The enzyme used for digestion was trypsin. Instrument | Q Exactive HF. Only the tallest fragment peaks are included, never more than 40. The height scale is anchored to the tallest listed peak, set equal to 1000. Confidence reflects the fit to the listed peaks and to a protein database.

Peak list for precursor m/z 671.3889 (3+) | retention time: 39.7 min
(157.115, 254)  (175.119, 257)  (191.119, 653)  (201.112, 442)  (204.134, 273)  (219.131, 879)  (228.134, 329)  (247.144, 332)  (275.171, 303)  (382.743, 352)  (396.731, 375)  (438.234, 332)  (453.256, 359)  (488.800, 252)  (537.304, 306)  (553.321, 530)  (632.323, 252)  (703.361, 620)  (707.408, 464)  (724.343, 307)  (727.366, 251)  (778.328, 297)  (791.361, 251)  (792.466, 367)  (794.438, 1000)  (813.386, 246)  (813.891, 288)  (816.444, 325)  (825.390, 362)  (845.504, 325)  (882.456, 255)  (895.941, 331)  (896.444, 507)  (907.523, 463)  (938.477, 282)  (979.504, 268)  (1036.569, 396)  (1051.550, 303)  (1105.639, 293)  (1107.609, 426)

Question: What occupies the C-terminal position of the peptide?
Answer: Lysine, K.

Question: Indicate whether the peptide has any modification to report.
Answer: None to report.

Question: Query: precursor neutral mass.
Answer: 2011.145 Da = 3 × (m/z − 1.00728).

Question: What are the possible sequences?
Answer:
1. RPKEPAILAEISGIVSFGK: near certain

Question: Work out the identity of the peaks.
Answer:
204.134 y2
438.234 y4
537.304 y5
707.408 y7
794.438 y8
907.523 y9
1036.569 y10
1107.609 y11
792.466 b7
488.800 b9++
1105.639 b10
553.321 b10++
247.144 b4-H2O++

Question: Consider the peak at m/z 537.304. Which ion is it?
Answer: m/z 537.304 is due to y5, that is, the last 5 residues (VSFGK), charge 1+.

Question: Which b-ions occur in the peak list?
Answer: b7, b9 and b10.

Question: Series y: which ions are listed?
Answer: y2, y4, y5, y7, y8, y9, y10 and y11.

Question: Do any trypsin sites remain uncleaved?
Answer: 1: after K3.